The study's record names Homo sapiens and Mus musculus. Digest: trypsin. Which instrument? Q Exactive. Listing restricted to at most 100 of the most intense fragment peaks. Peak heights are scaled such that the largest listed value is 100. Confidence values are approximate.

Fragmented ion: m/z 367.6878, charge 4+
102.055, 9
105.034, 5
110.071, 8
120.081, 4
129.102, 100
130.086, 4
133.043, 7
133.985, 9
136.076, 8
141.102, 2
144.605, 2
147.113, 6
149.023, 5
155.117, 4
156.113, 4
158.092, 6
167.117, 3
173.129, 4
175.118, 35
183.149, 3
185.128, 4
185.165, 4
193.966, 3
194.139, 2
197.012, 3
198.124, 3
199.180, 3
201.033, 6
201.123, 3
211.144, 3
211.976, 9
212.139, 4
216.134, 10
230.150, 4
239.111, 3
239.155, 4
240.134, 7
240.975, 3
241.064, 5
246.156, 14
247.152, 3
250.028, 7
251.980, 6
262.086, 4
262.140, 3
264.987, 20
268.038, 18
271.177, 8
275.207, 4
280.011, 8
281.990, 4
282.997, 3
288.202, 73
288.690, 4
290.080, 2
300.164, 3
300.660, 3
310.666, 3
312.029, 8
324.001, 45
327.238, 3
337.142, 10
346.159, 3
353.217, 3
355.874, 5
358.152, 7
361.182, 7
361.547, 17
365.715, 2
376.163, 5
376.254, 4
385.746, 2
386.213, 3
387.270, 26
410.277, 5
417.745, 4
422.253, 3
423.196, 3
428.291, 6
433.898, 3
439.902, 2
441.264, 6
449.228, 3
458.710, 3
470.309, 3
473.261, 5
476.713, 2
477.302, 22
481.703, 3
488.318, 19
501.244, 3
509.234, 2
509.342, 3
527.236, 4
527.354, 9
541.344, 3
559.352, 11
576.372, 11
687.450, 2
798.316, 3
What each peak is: [(175.118, "y1 +R"), (288.202, "y2 +I"), (144.605, "y2 2+"), (387.270, "y3 +V"), (194.139, "y3 2+"), (488.318, "y4 +T"), (559.352, "y5 +A"), (687.450, "y6 +K"), (417.745, "y7 2+ +M(+15.99)"), (216.134, "b2 +SK"), (376.163, "b3 +C(+57.02)"), (158.092, "y1-NH3"), (271.177, "y2-NH3"), (470.309, "y4-H2O"), (541.344, "y5-H2O"), (385.746, "y7-CH4SO 2+"), (473.261, "y8-H2O 2+"), (198.124, "b2-H2O"), (358.152, "b3-H2O"), (481.703, "b8-H2O 2+"), (102.055, "immonium E"), (133.043, "immonium C(cam)")]
Interpretation: SKC(+57.02)EEM(+15.99)KATVIR
Certainty: near certain
Calculated mass: 1466.7221 Da
Precursor mass error: -0.0 ppm
Residues whose order the peaks leave open: S1-K2